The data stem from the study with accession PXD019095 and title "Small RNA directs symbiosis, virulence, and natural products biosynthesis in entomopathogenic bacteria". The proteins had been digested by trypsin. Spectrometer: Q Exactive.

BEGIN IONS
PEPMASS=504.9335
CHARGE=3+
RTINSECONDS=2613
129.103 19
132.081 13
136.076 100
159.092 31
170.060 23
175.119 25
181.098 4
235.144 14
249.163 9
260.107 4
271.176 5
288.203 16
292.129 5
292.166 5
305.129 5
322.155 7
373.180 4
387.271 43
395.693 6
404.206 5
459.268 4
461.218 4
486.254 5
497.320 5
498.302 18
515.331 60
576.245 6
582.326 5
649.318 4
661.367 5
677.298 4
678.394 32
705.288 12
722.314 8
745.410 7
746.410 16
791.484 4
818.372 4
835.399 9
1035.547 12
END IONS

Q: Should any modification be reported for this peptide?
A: No reportable modification.

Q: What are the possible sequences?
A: WYKDELYQVIR (prob. 0.99)

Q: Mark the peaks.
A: y1 = 175.119; y2 = 288.203; y3 = 387.271; y4 = 515.331; y5 = 678.394; y6 = 791.484; y8 = 1035.547; y9++ = 582.326; b5 = 722.314; b6 = 835.399; y2-NH3 = 271.176; y4-H2O = 497.320; y4-NH3 = 498.302; y5-NH3 = 661.367; b3-NH3 = 461.218; b4-NH3 = 576.245; b5-NH3 = 705.288; b6-NH3 = 818.372; a2 = 322.155; internal YQ = 292.129; internal YK = 292.166; internal KDEL = 486.254; imm Y = 136.076; imm W = 159.092

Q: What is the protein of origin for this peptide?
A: Isoleucine--tRNA ligase (ileS, Q7N8X2), residues 32 to 42.

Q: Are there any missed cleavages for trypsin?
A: 1, C-terminal to K3.